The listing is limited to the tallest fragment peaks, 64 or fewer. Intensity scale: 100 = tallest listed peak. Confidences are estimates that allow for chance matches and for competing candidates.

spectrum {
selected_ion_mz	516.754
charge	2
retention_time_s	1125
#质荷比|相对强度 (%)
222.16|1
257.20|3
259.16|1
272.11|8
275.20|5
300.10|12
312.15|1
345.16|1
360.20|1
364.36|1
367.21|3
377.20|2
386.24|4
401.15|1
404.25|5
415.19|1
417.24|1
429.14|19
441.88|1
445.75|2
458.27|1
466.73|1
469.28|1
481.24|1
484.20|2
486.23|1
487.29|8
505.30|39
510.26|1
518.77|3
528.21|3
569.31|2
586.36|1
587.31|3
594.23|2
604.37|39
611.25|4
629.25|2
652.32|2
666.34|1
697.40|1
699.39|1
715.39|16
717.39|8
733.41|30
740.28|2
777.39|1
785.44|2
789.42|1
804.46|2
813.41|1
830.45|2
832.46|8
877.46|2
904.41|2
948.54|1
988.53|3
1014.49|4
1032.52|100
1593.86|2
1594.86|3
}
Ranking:
1. C[Pyro-carbamidomethyl]GVEVTEKK | 70%
Observed mass: 1031.493 Da
Ions assigned: 505.30 [y4]; 604.37 [y5]; 733.41 [y6]; 429.14 [b4]; 715.39 [y6-H2O]; 300.10 [b3]; 487.29 [y4-H2O]; 272.11 [a3]; 404.25 [y3]; 275.20 [y2]; 386.24 [y3-H2O]; 611.25 [b6-H2O]; 367.21 [y6^2]; 528.21 [b5]; 257.20 [y2-H2O]; 740.28 [b7-H2O]; 629.25 [b6]; 401.15 [a4]; 586.36 [y5-H2O]

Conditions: Taxon: Flavobacterium johnsoniae. The digestion used trypsin. The experiment used timsTOF Pro as its mass spectrometer.